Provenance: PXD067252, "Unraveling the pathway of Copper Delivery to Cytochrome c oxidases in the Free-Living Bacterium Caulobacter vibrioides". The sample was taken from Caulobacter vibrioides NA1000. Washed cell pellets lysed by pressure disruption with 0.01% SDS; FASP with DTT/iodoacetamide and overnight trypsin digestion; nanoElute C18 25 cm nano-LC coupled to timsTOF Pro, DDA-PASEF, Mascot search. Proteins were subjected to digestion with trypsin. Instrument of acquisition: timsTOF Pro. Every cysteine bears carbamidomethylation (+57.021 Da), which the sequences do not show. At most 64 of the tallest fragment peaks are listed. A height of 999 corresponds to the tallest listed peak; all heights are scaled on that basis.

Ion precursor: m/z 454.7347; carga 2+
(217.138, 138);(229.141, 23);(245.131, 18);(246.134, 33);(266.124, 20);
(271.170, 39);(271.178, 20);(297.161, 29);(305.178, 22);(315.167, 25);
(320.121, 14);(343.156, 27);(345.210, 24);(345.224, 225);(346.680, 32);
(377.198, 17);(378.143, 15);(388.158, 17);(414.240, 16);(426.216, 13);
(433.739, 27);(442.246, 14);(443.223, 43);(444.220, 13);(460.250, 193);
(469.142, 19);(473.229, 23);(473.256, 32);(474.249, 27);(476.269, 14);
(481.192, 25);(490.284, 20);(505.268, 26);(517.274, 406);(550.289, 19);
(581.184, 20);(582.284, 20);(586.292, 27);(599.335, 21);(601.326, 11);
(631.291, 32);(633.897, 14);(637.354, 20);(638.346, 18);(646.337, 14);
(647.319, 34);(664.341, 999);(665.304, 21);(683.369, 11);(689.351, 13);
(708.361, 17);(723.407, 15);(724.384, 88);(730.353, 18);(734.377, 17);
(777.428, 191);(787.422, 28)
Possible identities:
1. MIFGN(deam)GLR, 99%
Modified residues: deamidation on N5
Molecular formula: C40H65N11O11S
Calculated monoisotopic mass: 907.4586 Da
Error: -4.1 ppm
Protein: Very-long-chain acyl-CoA synthetase (CCNA_02384, A0A0H3CAI6)
Protein positions: 313-320
Observed mass: 907.455 Da
What each peak is: 217.138 a2; 245.131 b2; 271.178 y2-NH3; 345.224 y3; 443.223 y4-NH3; 460.250 y4; 517.274 y5; 647.319 y6-NH3; 664.341 y6; 777.428 y7